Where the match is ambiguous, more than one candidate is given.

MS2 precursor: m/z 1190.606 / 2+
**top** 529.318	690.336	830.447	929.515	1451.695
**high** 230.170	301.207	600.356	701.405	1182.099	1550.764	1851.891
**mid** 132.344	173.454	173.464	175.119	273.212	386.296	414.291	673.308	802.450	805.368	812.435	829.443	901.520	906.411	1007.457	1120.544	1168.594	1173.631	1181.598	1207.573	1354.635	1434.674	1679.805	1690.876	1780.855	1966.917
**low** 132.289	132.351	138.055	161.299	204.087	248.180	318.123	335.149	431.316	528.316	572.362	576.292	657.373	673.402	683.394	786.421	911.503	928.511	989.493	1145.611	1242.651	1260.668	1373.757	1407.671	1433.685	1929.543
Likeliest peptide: [+229.1629]-ALDATEVPFSITTDNLQC[+57.0215]R, 99%
Mods: a TMT 6/10/11-plex tag on the N-terminus and carbamidomethylation on C18
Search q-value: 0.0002
Assignments:
y12 1451.695
b6 830.447
b7 929.515
b3 529.318
y5 690.336
y16 1851.891
b1 301.207
y13 1550.764
cleaved tag 230.170
b4 600.356
precursor-NH3²⁺ 1182.099
b5 701.405
b2 414.291
a6 802.450
y8 1007.457
y14 1679.805
a7 901.520
precursor-H2O²⁺ 1181.598
y15 1780.855
b6-H2O 812.435
a1 273.212
y17 1966.917
b14 1690.876
y10 1207.573
y1 175.119
y12-NH3 1434.674
b9 1173.631
y7 906.411
y6 805.368
y9 1120.544
y5-NH3 673.308
a2 386.296
y11 1354.635
b10 1260.668
y2-NH3 318.123
y4 576.292
b7-H2O 911.503
y12-H2O 1433.685
y2 335.149
b5-H2O 683.394
b11 1373.757
b10-H2O 1242.651
a4 572.362

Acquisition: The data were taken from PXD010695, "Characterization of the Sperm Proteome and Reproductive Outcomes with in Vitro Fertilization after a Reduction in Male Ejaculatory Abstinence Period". The sample originates from Homo sapiens. Sample details: material: sperm from semen; clinical group: normal. Cleavage enzyme: trypsin. Fragmentation was carried out by HCD, with Orbitrap Fusion as the instrument.